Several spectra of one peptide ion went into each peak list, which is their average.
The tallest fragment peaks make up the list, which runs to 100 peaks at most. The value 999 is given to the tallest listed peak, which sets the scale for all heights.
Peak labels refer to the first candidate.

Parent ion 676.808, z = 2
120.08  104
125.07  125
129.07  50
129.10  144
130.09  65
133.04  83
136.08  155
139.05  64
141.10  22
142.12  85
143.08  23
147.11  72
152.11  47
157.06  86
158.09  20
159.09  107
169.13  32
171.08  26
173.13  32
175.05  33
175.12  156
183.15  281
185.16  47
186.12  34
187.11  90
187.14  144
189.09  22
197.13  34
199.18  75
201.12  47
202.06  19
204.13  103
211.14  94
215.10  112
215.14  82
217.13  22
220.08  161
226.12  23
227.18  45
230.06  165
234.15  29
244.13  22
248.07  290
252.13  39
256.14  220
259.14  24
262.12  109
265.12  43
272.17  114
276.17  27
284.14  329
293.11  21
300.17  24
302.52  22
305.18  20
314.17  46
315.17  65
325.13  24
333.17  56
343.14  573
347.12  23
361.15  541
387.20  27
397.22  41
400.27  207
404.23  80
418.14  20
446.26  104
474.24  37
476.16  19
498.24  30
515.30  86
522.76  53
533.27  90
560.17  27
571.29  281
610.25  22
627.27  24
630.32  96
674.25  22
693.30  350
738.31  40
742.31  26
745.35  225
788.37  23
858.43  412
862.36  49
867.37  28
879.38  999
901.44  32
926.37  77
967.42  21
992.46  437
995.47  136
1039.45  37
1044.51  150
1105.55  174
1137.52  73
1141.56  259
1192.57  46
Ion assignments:
133.04  a1+
158.09  y1-NH3+
159.09  imm. W
173.13  int SL-CO
175.12  y1+
199.18  int LI-CO
201.12  int SL
220.08  a2+
227.18  int LI
230.06  b2-H2O+
248.07  b2+
259.14  y2-NH3+
272.17  int IW-CO
276.17  y2+
300.17  int IW
343.14  b3-H2O+
347.12  int WC(cam)
361.15  b3+
387.20  y3-NH3+
404.23  y3+
418.14  int C(cam)EQ
474.24  b4+
476.16  int WC(cam)E
533.27  y4+
693.30  y5+
879.38  y6+
992.46  y7+
1105.55  y8+
1192.57  y9+
Proposed peptides:
- C(cam)SLIWC(cam)EQTR (prob. 99%)
Molecular formula: C56H89N17O18S2
Monoisotopic mass: 1351.6013 Da
Intensity explained: 45%
Backbone bonds with an ion: 9 of 9
Protein match: Hydroxyacylglutathione hydrolase GloC (gloC, P75849)
Order not shown by the fragments: none

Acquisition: The analysed material came from Escherichia coli. These are HCD spectra.